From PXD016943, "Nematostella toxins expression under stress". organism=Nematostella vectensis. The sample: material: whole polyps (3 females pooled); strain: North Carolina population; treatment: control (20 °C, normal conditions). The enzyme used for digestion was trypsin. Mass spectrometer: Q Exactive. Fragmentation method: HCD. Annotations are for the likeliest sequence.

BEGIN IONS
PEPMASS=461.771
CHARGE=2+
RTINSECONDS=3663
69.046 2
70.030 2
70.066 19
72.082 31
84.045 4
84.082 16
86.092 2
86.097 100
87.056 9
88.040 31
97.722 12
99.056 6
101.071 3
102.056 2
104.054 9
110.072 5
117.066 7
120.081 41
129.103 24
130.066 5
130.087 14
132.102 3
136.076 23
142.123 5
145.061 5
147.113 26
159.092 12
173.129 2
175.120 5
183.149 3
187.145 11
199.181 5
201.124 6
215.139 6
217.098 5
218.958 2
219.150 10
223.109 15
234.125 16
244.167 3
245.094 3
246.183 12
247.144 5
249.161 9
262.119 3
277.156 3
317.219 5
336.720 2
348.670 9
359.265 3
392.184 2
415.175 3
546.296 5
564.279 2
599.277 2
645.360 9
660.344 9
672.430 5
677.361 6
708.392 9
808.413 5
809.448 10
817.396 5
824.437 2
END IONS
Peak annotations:
- immonium V, 72.082
- immonium K-NH3, 84.082
- immonium L/I, 86.097
- immonium D, 88.040
- y1-H2O, 129.103
- y1-NH3, 130.087
- immonium Y, 136.076
- y1, 147.113
- a2, 187.145
- b2, 215.139
- y2, 246.183
- y3, 317.219
- internal DYI, 392.184
- b6, 677.361
- y6, 708.392
- y7, 809.448
Matches:
- LTDYIAVK	almost certain, 98%
Modified residues: none
Monoisotopic mass: 921.5171 Da
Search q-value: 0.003
Protein's organism: Nematostella vectensis
Precursor neutral mass: 921.527 Da